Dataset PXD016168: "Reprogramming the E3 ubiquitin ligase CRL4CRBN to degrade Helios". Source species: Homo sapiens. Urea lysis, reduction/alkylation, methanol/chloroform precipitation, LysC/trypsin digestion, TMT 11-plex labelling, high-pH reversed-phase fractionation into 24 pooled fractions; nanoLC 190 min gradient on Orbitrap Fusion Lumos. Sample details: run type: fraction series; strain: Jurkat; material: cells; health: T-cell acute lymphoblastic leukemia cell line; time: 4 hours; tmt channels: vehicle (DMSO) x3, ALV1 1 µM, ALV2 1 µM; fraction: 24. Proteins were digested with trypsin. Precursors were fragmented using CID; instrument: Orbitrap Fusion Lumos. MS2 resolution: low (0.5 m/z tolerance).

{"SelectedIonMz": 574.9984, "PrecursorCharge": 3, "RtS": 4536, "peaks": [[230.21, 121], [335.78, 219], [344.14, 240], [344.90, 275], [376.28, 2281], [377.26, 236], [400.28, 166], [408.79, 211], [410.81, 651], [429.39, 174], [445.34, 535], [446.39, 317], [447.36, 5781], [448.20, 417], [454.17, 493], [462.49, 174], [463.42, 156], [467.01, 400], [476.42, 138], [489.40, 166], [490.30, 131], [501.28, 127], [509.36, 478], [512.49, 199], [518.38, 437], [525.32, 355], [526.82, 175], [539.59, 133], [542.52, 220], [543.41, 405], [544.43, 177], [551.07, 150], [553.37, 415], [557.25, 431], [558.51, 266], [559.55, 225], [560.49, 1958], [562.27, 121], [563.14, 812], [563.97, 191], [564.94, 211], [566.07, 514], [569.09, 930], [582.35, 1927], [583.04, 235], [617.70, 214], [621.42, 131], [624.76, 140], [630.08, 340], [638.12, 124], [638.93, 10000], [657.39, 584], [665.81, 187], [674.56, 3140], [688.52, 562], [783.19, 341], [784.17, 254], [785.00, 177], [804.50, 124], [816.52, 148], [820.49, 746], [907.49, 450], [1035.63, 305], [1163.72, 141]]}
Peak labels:
- 376.28: y1
- 447.36: y2
- 560.49: y3
- 688.52: y4
- 344.90: y4++
- 816.52: y5
- 408.79: y5++
- 657.39: b4
- 820.49: b5
- 410.81: b5++
- 907.49: b6
- 1035.63: b7
- 518.38: b7++
- 638.93: b9++
- 674.56: b10++
- 542.52: y3-H2O
- 445.34: b6-H2O++
- 509.36: b7-H2O++
- 630.08: b9-H2O++
- 569.09: parent-H2O+++
- 377.26: y1 isotope
- 448.20: y2 isotope
Top hit: [+229.1629]-EAINYSQQLAK[+229.1629]
ID confidence: 99%
Precursor error: +0.9 ppm | Explained intensity: 72% | Cleavages seen: 7 of 10 | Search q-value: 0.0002 | From protein: Centrosomal protein of 290 kDa (CEP290, O15078) | Location: 725-735